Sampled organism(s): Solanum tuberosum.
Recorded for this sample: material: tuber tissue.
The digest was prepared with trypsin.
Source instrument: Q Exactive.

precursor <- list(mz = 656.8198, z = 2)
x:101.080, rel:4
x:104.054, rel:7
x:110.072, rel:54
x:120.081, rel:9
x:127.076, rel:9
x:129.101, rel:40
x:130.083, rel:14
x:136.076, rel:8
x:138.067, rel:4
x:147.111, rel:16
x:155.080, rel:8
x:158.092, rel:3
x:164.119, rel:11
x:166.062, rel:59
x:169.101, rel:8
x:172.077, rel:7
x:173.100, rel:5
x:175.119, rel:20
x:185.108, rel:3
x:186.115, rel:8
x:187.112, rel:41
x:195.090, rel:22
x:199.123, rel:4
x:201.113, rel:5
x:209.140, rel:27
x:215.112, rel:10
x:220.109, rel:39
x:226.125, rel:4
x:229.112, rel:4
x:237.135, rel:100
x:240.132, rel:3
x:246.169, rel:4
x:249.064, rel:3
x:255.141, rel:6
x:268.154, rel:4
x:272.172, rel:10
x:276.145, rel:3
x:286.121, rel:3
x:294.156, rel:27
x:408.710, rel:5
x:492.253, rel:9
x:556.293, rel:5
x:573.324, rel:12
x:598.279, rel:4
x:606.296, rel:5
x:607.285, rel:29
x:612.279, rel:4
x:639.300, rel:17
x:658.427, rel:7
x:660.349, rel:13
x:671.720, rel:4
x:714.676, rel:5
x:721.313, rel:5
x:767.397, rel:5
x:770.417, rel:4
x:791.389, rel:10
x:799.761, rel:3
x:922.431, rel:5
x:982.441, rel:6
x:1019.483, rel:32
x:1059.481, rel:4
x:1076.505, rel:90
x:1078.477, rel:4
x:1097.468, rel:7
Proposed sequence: VHGPMMSPAVMR, confident
Mods: none
Chemical formula: C55H93N17O14S3
Precursor mass error: +0.0 ppm
Matched intensity: 50%
Backbone bonds with an ion: 8 of 11
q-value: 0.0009
Observed mass: 1311.625 Da
Residues whose order the peaks leave open: P8-M11
Peak identities: 237.135 = b2, 1076.505 = y10, 110.072 = imm. H, 1019.483 = y9, 607.285 = y11^2, 294.156 = b3, 209.140 = a2, 175.119 = y1, 660.349 = y6, 573.324 = y5, 791.389 = y7, 155.080 = int. GP, 104.054 = imm. M, 922.431 = y8, 556.293 = y5-NH3, 1059.481 = y10-NH3, 598.279 = y11-H2O^2, 158.092 = y1-NH3, 276.145 = b3-H2O, 286.121 = int. GPM